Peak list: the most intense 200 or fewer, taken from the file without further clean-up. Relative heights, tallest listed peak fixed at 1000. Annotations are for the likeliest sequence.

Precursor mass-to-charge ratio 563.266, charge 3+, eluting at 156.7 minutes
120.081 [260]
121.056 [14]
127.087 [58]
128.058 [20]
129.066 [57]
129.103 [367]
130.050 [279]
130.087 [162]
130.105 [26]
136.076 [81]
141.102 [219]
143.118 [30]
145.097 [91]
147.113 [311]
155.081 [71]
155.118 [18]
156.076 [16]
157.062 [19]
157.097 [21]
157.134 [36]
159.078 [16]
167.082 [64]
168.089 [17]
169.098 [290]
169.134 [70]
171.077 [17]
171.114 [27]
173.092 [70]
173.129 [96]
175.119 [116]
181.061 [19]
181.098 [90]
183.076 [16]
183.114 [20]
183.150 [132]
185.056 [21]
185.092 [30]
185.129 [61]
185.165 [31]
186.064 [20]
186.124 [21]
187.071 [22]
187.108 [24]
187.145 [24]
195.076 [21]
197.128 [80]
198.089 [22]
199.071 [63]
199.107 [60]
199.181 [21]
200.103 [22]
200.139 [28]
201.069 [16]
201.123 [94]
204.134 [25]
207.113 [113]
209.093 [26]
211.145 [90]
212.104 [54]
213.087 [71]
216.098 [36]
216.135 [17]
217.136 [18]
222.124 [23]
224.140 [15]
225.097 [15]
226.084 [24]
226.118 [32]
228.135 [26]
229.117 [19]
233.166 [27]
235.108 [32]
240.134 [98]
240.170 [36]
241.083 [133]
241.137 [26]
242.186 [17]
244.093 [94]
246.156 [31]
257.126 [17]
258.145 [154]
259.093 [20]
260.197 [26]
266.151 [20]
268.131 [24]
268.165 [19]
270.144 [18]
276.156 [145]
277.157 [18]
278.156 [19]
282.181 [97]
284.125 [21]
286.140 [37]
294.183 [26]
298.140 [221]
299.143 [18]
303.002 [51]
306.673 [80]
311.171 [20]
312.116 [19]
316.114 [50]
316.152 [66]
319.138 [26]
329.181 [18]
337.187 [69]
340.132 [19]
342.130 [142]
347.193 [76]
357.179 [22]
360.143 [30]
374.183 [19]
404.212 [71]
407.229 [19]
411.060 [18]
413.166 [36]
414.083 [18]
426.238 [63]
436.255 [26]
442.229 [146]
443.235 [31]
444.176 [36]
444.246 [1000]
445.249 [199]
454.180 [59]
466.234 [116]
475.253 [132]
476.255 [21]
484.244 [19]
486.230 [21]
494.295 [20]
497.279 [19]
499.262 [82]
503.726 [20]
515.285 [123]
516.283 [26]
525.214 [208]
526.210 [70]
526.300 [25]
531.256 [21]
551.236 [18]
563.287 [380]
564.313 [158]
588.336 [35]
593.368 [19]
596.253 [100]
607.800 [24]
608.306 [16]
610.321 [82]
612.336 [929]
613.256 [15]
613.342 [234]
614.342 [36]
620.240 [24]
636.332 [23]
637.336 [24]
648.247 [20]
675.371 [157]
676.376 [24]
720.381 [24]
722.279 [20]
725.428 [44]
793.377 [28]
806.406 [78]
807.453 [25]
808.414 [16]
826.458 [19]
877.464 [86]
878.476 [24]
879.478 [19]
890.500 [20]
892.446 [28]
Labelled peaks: {"147.113": "y1 +K", "276.156": "y2 +E", "347.193": "y3 +A", "404.212": "y4 +G", "475.253": "y5 +A", "588.336": "y6 +L", "675.371": "y7 +S", "806.406": "y8 +M", "209.093": "b2 +[-17.0265]-QP", "340.132": "b3 +M", "454.180": "b4 +N", "525.214": "b5 +A", "596.253": "b6 +A", "129.103": "y1-H2O", "130.087": "y1-NH3", "258.145": "y2-H2O", "329.181": "y3-H2O", "466.234": "y10-NH3++", "181.098": "a2", "130.105": "y1-H2O isotope", "277.157": "y2 isotope", "476.255": "y5 isotope", "676.376": "y7 isotope"}
Suggested sequence: [-17.0265]-QPMNAASGAAMSLAGAEK
Posterior probability: 99%
Elemental formula: C69H114N20O25S2 | Monoisotopic mass: 1686.7705 Da | Matched intensity: 20% | Protein: Amino acid transporter heavy chain SLC3A2 (SLC3A2, P08195) | Location: 123-140 | Protein's organism: Homo sapiens | Measured neutral mass: 1686.776 Da | Residues whose order the peaks leave open: Q1-P2, S7-A10

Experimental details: Source organism: Homo sapiens. Experimental condition: material: cell line; strain: CAOV3. Digest: trypsin. Fragmented by HCD.